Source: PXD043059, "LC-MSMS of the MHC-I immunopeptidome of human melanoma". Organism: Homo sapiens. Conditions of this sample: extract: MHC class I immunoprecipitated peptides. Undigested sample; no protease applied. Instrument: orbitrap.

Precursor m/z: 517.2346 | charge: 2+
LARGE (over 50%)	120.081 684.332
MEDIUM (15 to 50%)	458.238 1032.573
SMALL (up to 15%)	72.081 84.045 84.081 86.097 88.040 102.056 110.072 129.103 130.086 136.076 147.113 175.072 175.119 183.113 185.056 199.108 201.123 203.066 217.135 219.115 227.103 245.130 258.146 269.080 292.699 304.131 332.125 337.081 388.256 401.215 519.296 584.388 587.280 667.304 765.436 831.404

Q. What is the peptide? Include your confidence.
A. DSFPEGPER (0.99)

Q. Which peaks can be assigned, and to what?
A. y1 (175.119); y3 (401.215); y4 (458.238); y5 (587.280); y6 (684.332); y7 (831.404); b2 (203.066); y6-17 (667.304); b2-18 (185.056); b3-18 (332.125); a1 (88.040); a2 (175.072); int. PE-28 (199.108); int. FP-28 (217.135); int. PE (227.103); int. FP (245.130); imm. E-18 (84.045); imm. E (102.056); imm. F (120.081)